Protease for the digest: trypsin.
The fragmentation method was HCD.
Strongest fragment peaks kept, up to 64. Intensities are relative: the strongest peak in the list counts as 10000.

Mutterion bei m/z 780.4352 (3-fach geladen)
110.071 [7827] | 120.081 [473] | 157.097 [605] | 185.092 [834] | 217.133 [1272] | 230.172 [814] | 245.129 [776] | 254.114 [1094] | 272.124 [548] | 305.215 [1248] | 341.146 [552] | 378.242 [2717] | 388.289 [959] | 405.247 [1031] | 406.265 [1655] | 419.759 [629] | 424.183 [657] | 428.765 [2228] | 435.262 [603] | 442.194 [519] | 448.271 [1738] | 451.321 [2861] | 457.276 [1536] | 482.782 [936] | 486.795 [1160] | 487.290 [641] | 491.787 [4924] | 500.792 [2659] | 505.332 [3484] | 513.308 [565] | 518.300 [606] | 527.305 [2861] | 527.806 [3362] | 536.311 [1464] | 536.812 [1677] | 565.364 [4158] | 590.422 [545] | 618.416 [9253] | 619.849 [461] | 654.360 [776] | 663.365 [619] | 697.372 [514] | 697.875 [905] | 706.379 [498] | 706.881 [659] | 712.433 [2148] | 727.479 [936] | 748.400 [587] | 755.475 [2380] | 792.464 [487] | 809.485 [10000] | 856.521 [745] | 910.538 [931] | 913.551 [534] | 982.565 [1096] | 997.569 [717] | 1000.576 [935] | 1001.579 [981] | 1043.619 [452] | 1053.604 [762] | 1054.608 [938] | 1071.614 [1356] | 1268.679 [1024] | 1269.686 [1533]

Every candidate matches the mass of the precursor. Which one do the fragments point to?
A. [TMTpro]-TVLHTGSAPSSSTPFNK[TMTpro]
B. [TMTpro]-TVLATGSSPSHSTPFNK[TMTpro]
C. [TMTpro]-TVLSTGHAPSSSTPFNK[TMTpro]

A, i.e. [TMTpro]-TVLHTGSAPSSSTPFNK[TMTpro]. The matched b and y ions number 21 for A, 10 for B and 15 for C.

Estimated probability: 99%
Peaks accounted for: H immonium at 110.071, F immonium at 120.081, internal-PS-CO at 157.097, internal-PS at 185.092, internal-PF-CO at 217.133, internal-PF at 245.129, internal-PSS-H2O at 254.114, internal-PSS at 272.124, tag ion at 305.215, b4(2+) at 378.242, y4(2+) at 405.247, b1 at 406.265, b5-H2O(2+) at 419.759, b5(2+) at 428.765, b6-H2O(2+) at 448.271, y1 at 451.321, b6(2+) at 457.276, b7-H2O(2+) at 491.787, b7(2+) at 500.792, b2 at 505.332, b8-H2O(2+) at 527.305, b8-H2O(2+)+i at 527.806, b8(2+) at 536.311, b8(2+)+i at 536.812, y2 at 565.364, a3 at 590.422, b3 at 618.416, b12-H2O(2+) at 706.379, b12-H2O(2+)+i at 706.881, y3 at 712.433, a4 at 727.479, b4 at 755.475, y4-NH3 at 792.464, y4 at 809.485, b5 at 856.521, y5 at 910.538, b6 at 913.551, b7-H2O at 982.565, y6 at 997.569, b7 at 1000.576, b7+i at 1001.579, a8 at 1043.619, b8-H2O at 1053.604, b8-H2O+i at 1054.608, b8 at 1071.614, y9 at 1268.679, y9+i at 1269.686